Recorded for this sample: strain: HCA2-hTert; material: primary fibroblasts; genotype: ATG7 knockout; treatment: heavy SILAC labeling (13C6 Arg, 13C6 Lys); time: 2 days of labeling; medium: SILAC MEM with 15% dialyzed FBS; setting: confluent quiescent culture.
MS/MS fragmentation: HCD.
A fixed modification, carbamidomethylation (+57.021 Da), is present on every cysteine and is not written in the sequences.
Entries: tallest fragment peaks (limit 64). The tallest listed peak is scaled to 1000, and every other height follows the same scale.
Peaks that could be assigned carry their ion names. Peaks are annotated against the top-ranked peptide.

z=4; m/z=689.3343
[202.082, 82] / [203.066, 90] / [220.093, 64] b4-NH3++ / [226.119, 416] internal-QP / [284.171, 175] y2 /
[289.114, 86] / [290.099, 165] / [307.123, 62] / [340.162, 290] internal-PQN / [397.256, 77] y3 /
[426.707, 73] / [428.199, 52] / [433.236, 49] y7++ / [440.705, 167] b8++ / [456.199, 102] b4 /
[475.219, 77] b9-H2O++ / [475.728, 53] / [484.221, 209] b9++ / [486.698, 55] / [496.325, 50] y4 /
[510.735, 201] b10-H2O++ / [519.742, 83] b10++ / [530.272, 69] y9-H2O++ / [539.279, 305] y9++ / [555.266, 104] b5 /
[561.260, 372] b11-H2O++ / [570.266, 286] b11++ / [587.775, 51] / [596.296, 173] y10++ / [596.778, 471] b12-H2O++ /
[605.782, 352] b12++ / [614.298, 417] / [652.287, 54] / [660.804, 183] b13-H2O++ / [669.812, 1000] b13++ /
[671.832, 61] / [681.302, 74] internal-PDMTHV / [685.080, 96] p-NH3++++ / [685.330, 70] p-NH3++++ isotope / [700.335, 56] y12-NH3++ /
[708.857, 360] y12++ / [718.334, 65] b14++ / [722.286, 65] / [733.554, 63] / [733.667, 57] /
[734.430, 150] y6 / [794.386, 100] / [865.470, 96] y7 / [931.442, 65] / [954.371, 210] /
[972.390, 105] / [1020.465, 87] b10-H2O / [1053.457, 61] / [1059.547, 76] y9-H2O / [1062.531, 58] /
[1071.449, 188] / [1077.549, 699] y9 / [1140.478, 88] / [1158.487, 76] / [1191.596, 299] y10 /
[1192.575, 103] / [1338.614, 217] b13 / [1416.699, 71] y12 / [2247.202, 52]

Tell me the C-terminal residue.
Lysine, symbol K.

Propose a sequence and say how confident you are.
- GNFHVSTHSATAQPQNPDMTHVIHK (prob. 99%)

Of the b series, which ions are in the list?
b4, b5, b8, b9, b10, b11, b12, b13 and b14.